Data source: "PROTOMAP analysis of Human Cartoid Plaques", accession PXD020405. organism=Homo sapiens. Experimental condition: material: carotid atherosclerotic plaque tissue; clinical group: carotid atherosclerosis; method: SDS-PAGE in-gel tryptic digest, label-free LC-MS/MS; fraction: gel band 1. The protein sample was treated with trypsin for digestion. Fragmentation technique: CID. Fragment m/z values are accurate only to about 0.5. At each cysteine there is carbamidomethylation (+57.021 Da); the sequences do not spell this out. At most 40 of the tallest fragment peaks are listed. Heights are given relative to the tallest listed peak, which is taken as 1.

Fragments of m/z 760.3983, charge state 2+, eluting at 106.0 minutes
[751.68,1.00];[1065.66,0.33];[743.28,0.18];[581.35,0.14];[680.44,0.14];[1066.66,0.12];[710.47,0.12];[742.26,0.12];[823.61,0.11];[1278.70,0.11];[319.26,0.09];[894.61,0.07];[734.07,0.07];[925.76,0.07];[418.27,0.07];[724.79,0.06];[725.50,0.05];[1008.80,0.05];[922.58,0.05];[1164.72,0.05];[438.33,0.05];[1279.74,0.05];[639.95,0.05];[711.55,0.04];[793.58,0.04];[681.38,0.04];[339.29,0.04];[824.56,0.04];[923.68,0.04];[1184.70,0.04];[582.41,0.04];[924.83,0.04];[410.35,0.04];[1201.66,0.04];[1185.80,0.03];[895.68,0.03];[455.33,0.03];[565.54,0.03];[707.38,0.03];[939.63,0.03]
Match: not identified
Measured neutral mass: 1518.782 Da